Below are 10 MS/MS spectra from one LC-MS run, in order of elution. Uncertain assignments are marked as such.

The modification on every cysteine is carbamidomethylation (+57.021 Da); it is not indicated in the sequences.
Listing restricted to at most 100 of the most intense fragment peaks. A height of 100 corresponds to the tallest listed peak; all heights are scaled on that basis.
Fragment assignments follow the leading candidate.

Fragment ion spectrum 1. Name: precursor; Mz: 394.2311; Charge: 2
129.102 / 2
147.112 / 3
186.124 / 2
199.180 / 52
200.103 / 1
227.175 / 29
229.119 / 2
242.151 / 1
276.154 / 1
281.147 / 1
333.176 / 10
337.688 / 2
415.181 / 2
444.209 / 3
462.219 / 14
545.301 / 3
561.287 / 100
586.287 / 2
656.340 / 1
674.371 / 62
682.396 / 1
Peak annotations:
y1-H2O: 129.102
y1: 147.112
a2: 199.180
b2: 227.175
int(VE): 229.119
y2: 276.154
y5^2+: 281.147
y3: 333.176
y6^2+: 337.688
int(VEGE): 415.181
y4-H2O: 444.209
y4: 462.219
y5: 561.287
y6: 674.371
Sequence: ILVEGEK
How sure: near certain, 99%
Competing matches: none close

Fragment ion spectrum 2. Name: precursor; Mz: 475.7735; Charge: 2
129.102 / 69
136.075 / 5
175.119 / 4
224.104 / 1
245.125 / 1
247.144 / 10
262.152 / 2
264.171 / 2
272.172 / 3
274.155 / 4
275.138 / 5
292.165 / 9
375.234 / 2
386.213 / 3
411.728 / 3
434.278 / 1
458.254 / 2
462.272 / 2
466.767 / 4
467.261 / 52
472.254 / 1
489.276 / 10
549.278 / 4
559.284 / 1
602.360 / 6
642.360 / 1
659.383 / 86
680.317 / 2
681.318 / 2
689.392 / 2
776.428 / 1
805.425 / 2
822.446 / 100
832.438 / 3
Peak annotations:
imm. Y: 136.075
y1: 175.119
y2-NH3: 245.125
y2: 262.152
a2: 264.171
b2-H2O: 274.155
b2-NH3: 275.138
b2: 292.165
y3: 375.234
y7^2+: 411.728
a4: 434.278
b4: 462.272
precursor-H2O^2+: 466.767
precursor-NH3^2+: 467.261
y4-NH3: 472.254
y4: 489.276
b5-NH3: 559.284
y5: 602.360
y6-NH3: 642.360
y6: 659.383
b6: 689.392
b7: 776.428
y7-NH3: 805.425
y7: 822.446
Sequence: KYGLNISR
How sure: near certain, 99%
Competing matches: none close

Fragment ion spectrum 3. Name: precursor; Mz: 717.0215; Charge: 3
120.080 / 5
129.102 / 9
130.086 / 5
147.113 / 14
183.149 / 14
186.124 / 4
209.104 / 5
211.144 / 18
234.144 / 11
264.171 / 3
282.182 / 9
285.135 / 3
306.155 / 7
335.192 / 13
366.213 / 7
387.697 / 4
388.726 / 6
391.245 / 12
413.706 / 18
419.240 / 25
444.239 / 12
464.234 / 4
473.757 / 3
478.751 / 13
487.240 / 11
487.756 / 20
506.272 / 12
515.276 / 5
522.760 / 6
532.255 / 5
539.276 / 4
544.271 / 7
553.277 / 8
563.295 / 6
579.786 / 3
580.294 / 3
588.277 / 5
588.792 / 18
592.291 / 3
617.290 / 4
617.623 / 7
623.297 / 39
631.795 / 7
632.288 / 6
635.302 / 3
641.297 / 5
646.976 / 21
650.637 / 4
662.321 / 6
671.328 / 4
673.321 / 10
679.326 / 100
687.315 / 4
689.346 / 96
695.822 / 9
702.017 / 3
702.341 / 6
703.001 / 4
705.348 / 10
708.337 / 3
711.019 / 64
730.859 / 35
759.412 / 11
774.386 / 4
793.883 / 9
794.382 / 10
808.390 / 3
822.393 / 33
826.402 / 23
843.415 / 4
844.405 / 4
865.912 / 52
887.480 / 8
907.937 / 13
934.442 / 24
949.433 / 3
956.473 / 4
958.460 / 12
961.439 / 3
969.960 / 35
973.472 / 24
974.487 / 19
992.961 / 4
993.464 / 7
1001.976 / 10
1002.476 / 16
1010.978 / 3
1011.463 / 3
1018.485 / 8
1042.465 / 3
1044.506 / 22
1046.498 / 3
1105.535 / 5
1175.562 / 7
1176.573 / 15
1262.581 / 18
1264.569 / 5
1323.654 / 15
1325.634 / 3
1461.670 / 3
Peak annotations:
imm. F: 120.080
y1-H2O: 129.102
y1-NH3: 130.086
y1: 147.113
a2: 183.149
int(AH): 209.104
b2: 211.144
y2: 234.144
b3-H2O: 264.171
b3: 282.182
int(FH): 285.135
int(PAH): 306.155
y3: 335.192
a4: 391.245
y7^2+: 413.706
b4: 419.240
b9^2+: 444.239
y4: 464.234
b10-H2O^2+: 478.751
y8^2+: 487.240
b10^2+: 487.756
b5: 506.272
y9^2+: 522.760
b11-H2O^2+: 544.271
b11^2+: 553.277
b6: 563.295
b12-H2O^2+: 579.786
y10^2+: 588.277
b12^2+: 588.792
y5: 592.291
y17^3+: 623.297
y11^2+: 631.795
y18^3+: 646.976
y6-H2O: 671.328
y19^3+: 679.326
y12-NH3^2+: 687.315
y6: 689.346
y12^2+: 695.822
precursor-H2O^3+: 711.019
b14^2+: 730.859
b8: 759.412
y14^2+: 793.883
y14^2+ M+1: 794.382
y7-H2O: 808.390
y15^2+: 822.393
y7: 826.402
b16^2+: 843.415
y16^2+: 865.912
b9: 887.480
b17^2+: 907.937
y17^2+: 934.442
b18^2+: 958.460
y18-NH3^2+: 961.439
y18^2+: 969.960
y8: 973.472
b19-H2O^2+: 992.961
b19-NH3^2+: 993.464
b19^2+: 1001.976
b19^2+ M+1: 1002.476
y19^2+: 1018.485
y9: 1044.506
b11: 1105.535
y10: 1175.562
b12: 1176.573
y11: 1262.581
b13: 1323.654
Sequence: LPAHSGPVQSMAFHPQETSK
How sure: near certain, 99%
Competing matches: none close

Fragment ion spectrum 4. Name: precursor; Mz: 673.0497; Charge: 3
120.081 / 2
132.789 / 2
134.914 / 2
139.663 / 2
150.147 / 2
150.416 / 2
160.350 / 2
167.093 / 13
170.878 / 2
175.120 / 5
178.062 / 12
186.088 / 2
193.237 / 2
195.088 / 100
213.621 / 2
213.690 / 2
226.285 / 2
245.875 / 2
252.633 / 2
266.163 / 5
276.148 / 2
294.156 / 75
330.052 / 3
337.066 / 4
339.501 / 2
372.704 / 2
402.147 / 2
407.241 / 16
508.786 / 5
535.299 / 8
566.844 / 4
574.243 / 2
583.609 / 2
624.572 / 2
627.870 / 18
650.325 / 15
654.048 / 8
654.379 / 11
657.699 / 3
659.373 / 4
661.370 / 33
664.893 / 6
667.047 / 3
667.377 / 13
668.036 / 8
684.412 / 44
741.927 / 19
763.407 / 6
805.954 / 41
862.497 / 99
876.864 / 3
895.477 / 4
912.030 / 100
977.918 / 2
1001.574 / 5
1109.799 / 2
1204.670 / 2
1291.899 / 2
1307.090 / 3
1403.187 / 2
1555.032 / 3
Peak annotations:
a2: 167.093
y1: 175.120
b2: 195.088
a3: 266.163
b3-H2O: 276.148
b3: 294.156
b4: 407.241
b9^2+: 508.786
b5: 535.299
y11^2+: 627.870
b6: 650.325
precursor-H2O^3+: 667.047
precursor-NH3^3+: 667.377
y12^2+: 684.412
y13^2+: 741.927
b7: 763.407
y14^2+: 805.954
y15^2+: 862.497
y16^2+: 912.030
y9: 1001.574
Sequence: GHVLQDIPRPGSPLYLVR
How sure: very likely, 90%
Competing matches: none close

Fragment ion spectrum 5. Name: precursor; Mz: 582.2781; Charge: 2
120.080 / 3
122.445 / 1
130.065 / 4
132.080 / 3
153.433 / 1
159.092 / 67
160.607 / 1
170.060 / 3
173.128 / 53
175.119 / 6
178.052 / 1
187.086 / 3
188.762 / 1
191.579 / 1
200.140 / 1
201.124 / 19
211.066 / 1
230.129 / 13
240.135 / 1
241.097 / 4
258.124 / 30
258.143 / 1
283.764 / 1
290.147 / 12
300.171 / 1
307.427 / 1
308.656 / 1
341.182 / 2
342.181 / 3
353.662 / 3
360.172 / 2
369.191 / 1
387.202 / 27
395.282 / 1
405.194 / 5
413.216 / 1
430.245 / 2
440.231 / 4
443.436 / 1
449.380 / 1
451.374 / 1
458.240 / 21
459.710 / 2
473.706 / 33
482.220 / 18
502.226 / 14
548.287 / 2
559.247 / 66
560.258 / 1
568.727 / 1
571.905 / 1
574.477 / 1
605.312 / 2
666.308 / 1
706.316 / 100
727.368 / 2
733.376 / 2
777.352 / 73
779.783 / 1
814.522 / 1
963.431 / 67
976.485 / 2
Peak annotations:
imm. F: 120.080
imm. W: 159.092
a2: 173.128
y1: 175.119
b2: 201.124
int(WA-CO): 230.129
int(WA): 258.124
y2: 290.147
int(IW): 300.171
y6^2+: 353.662
b3-H2O: 369.191
b3: 387.202
int(WAF): 405.194
a4: 430.245
b4-H2O: 440.231
b4: 458.240
y8-NH3^2+: 473.706
y8^2+: 482.220
y4: 502.226
y5: 559.247
b5: 605.312
y6: 706.316
y7: 777.352
y8: 963.431
Sequence: SIWAFGPDDR
How sure: near certain, 99%
Competing matches: none close

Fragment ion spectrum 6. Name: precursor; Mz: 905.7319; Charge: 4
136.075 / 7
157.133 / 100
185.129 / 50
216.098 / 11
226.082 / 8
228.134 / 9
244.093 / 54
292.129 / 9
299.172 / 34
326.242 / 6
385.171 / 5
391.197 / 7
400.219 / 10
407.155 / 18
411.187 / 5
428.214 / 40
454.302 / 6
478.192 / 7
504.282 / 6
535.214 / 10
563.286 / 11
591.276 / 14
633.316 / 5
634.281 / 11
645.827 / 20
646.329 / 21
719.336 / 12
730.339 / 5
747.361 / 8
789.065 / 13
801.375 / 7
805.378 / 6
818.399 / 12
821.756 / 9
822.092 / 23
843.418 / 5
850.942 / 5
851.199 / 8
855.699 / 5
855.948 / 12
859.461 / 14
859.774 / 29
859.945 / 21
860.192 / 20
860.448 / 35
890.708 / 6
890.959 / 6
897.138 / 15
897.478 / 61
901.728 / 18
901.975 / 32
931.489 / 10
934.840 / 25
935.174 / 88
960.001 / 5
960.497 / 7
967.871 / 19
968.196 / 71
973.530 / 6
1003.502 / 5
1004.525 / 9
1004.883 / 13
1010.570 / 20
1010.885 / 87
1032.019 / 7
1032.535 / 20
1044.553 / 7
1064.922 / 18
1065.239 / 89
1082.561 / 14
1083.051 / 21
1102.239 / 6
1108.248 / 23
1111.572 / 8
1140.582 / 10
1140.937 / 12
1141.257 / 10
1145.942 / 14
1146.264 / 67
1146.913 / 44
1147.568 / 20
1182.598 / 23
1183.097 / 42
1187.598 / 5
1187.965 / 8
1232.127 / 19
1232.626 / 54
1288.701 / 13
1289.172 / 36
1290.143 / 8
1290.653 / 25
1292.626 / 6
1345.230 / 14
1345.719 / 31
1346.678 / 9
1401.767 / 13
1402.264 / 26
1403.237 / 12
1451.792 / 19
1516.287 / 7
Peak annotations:
imm. Y: 136.075
a2: 157.133
b2: 185.129
int(AGY): 292.129
b3: 299.172
int(VLL): 326.242
int(YQV): 391.197
a4: 400.219
int(NEY): 407.155
b4-NH3: 411.187
b4: 428.214
int(QVLL): 454.302
int(YQVL): 504.282
int(NEYQ): 535.214
a5: 563.286
b5: 591.276
y11^2+: 645.827
y11^2+ M+1: 646.329
b6: 719.336
b7-NH3: 801.375
y7: 805.378
b7: 818.399
y23^3+: 821.756
y23^3+ M+1: 822.092
y24^3+: 859.461
y25^3+: 897.138
b8: 931.489
y26^3+: 934.840
y17^2+: 960.001
y17^2+ M+1: 960.497
y27^3+: 967.871
y18^2+: 1003.502
y19^2+: 1032.019
b9: 1044.553
y29^3+: 1064.922
y20^2+: 1082.561
y31^3+: 1145.942
y22^2+: 1182.598
y22^2+ M+1: 1183.097
y23^2+: 1232.127
y23^2+ M+1: 1232.626
y11: 1290.653
y25^2+: 1345.230
y26^2+: 1401.767
y26^2+ M+1: 1402.264
Sequence: AINEYQVLLIVAETGSGKTTQLPQFLHEAGYTK
How sure: near certain, 99%
Competing matches: none close

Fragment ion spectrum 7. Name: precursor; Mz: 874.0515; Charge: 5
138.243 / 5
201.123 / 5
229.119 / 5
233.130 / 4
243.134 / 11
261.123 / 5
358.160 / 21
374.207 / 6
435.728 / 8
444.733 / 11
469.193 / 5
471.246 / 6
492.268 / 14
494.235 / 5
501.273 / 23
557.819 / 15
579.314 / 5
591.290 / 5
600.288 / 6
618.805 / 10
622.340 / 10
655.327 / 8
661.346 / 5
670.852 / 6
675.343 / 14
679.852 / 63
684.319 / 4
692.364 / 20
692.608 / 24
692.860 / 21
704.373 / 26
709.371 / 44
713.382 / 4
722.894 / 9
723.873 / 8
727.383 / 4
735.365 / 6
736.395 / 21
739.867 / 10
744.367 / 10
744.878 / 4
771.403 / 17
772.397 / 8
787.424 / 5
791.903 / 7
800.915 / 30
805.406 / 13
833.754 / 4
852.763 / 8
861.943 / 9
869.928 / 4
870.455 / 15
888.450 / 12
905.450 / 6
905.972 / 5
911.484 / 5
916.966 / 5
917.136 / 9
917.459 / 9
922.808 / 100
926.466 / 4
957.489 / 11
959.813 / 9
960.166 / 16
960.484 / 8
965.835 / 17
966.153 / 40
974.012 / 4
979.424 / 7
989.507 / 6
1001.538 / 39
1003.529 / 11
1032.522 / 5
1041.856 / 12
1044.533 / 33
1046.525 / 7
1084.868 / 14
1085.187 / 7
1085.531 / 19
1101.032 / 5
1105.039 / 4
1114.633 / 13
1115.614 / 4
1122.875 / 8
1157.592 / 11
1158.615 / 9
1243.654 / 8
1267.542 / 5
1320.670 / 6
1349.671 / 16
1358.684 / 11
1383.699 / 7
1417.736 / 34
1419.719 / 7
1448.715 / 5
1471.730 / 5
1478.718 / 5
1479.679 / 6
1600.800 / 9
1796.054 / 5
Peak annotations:
y2-NH3: 201.123
int(DL): 229.119
int(PY-CO): 233.130
int(LE): 243.134
int(PY): 261.123
int(LED): 358.160
int(LPY): 374.207
b8-H2O^2+: 435.728
b8^2+: 444.733
int(ILED): 471.246
b9-H2O^2+: 492.268
int(HDLQ): 494.235
b9^2+: 501.273
b10^2+: 557.819
y11^2+: 579.314
int(PHDLQ): 591.290
b11^2+: 622.340
int(PSILED): 655.327
b12-H2O^2+: 670.852
b12^2+: 679.852
b6: 704.373
y13^2+: 709.371
b13-H2O^2+: 727.383
b13^2+: 736.395
y7: 771.403
b14-H2O^2+: 791.903
b14^2+: 800.915
y22^3+: 833.754
y23^3+: 852.763
y8: 870.455
b8: 888.450
b16^2+: 905.972
y17^2+: 917.459
y25^3+: 922.808
y9: 957.489
y26^3+: 965.835
b9: 1001.538
y27^3+: 1003.529
y28^3+: 1041.856
y10: 1044.533
y29^3+: 1084.868
b10: 1114.633
b11: 1243.654
y12: 1320.670
b12: 1358.684
y25^2+: 1383.699
y13: 1417.736
b14: 1600.800
Sequence: LPHDLQPSILEDLEPLGWIHTQSSELPYLSSVDVTTHAK
How sure: very likely, 90%
Competing matches: none close

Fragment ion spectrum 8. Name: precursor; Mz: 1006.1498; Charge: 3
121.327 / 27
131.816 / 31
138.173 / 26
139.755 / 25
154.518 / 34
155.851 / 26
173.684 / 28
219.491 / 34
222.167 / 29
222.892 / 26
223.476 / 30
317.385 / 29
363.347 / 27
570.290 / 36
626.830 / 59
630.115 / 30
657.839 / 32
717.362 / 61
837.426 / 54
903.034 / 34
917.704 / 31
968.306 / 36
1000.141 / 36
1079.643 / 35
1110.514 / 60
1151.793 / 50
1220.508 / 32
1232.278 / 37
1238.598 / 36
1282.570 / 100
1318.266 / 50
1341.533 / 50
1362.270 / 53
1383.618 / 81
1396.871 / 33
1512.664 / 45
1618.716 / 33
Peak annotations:
y7: 837.426
precursor-H2O^3+: 1000.141
y11: 1282.570
y12: 1383.618
y13: 1512.664
Sequence: QIQGLVDSNTTLYAETGDSWFNGLQMK
How sure: toss-up, 60%
Competing matches: something unlisted, toss-up, 40%

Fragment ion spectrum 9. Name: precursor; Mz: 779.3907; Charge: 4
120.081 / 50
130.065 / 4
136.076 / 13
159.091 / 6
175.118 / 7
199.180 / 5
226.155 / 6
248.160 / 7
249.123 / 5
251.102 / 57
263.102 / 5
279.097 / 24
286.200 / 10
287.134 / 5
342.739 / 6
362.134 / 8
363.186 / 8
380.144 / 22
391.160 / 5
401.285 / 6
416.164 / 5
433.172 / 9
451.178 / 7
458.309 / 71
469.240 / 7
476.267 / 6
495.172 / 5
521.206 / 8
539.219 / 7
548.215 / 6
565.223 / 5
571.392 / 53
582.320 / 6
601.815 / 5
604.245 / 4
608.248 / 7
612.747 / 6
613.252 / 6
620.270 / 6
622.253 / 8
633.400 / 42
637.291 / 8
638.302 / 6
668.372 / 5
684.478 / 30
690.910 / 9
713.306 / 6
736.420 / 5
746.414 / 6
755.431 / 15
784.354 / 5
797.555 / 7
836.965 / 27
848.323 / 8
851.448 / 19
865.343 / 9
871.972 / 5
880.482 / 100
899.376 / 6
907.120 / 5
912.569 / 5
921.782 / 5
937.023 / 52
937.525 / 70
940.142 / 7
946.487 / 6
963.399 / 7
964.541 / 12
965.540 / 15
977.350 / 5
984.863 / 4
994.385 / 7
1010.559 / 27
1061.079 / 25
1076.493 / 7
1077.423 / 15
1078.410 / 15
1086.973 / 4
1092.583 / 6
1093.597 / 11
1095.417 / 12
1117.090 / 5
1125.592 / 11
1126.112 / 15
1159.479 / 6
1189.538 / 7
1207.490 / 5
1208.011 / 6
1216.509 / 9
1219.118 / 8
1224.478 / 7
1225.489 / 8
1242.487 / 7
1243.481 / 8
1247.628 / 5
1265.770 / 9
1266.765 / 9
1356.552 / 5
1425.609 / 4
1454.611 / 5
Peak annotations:
imm. F: 120.081
imm. Y: 136.076
imm. W: 159.091
y1: 175.118
int(PK): 226.155
int(TF): 249.123
a2: 251.102
b2: 279.097
y5^2+: 286.200
int(TAN): 287.134
y6^2+: 342.739
b3-H2O: 362.134
b3: 380.144
y3: 401.285
b4-H2O: 433.172
b4: 451.178
y4: 458.309
int(DPKQ): 469.240
int(SYED): 495.172
b5: 565.223
y5: 571.392
int(PKQDI): 582.320
b6-H2O: 604.245
b6: 622.253
y11^2+: 633.400
y6: 684.478
y12^2+: 690.910
y13^2+: 755.431
y7: 797.555
y14^2+: 836.965
b8-NH3: 848.323
b8: 865.343
y15-NH3^2+: 871.972
y15^2+: 880.482
y16^2+: 937.023
y16^2+ M+1: 937.525
b9-NH3: 977.350
b9: 994.385
y17^2+: 1010.559
y18^2+: 1061.079
b10-H2O: 1077.423
b10-NH3: 1078.410
b10: 1095.417
y19-NH3^2+: 1117.090
y19^2+: 1125.592
b20^2+: 1159.479
b11-H2O: 1224.478
b11-NH3: 1225.489
b11: 1242.487
b11 M+1: 1243.481
y11: 1265.770
y11 M+1: 1266.765
b13-NH3: 1425.609
Sequence: DYTANGGWETFLSYEDPKQDILIGLLR
How sure: near certain, 99%
Competing matches: none close
Likely interfering peptide: QFDFVFDESQQIDFLLDTK, charge 3, m/z 779.04; its peaks: y2 248.160, y3 363.186, b3 391.160, y4 476.267, y6 736.420, y7 851.448, y9 1092.583

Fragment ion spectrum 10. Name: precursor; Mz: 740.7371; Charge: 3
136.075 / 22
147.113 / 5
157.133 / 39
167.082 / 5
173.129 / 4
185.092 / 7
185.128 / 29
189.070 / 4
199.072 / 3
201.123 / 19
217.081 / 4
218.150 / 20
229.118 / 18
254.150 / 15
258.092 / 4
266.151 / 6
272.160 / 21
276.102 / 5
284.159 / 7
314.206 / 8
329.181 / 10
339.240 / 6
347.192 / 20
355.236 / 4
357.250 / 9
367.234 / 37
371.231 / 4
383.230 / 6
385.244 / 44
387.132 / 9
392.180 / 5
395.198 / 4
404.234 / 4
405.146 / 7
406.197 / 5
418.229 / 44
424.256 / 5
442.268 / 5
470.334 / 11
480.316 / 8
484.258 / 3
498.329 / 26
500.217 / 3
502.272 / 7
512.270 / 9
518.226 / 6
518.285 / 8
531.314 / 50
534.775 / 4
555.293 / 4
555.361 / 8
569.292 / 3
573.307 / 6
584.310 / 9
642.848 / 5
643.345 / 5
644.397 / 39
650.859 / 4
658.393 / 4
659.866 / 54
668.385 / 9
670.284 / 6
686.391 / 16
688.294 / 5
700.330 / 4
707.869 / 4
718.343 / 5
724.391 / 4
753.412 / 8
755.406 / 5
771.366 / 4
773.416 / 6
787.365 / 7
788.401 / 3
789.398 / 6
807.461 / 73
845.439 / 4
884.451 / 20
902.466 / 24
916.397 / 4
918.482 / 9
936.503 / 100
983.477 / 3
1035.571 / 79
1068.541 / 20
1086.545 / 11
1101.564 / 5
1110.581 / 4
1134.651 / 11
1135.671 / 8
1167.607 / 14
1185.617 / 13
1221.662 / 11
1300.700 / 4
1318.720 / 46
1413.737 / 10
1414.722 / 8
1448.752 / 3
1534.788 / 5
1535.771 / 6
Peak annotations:
imm. Y: 136.075
y1: 147.113
a2: 157.133
int(PS-H2O): 167.082
int(PS): 185.092
b2: 185.128
int(GM): 189.070
int(SE-H2O): 199.072
y2-NH3: 201.123
int(SE): 217.081
y2: 218.150
int(VE): 229.118
b3-H2O: 254.150
int(GMS-H2O): 258.092
int(PSV-H2O): 266.151
b3: 272.160
int(GMS): 276.102
int(PSV): 284.159
int(ISL): 314.206
y3-H2O: 329.181
y3: 347.192
a4: 357.250
b4-H2O: 367.234
int(SLLG): 371.231
int(PSVV): 383.230
b4: 385.244
int(VEY): 392.180
y7^2+: 404.234
int(GMSE): 405.146
int(EYL): 406.197
y4: 418.229
a5: 470.334
b5-H2O: 480.316
b5: 498.329
int(PSVVE): 512.270
y9^2+: 518.285
y5: 531.314
y6: 644.397
y12-H2O^2+: 650.859
a7: 658.393
y12^2+: 659.866
b7-H2O: 668.385
b7: 686.391
y13^2+: 724.391
b8-H2O: 755.406
b8: 773.416
y7: 807.461
b9-H2O: 884.451
b9: 902.466
y17^2+: 918.482
y8: 936.503
y9: 1035.571
b11-H2O: 1068.541
b11: 1086.545
b12-H2O: 1167.607
b12: 1185.617
y11: 1221.662
y12: 1318.720
b14: 1413.737
y14: 1534.788
Sequence: AISLLGMSEPSVVEYLIAEAK
How sure: very likely, 90%
Competing matches: none close

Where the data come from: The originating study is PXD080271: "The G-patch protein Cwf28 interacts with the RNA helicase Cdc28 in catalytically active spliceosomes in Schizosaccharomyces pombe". The sample was sourced from Schizosaccharomyces pombe. The study asks which proteins associate with the essential fission yeast G-patch protein Cwf28, to place it within the spliceosome. Native Cwf28-containing complexes were isolated by tandem affinity purification from a TAP-tagged strain and identified by LC-MS/MS. Two biological replicates were each measured in technical duplicate, with no control pulldown. The sample: strain: h- cwf28-TAP::KanMX4; genotype: Cwf28 C-terminally TAP-tagged; material: tandem affinity purification eluate from cells; treatment: bait: Cwf28-TAP; medium: YE + 5S, 32 °C; extract: tandem affinity purification, tryptic digest. Proteins were digested with trypsin. Which instrument and fragmentation? LTQ Orbitrap Elite and HCD.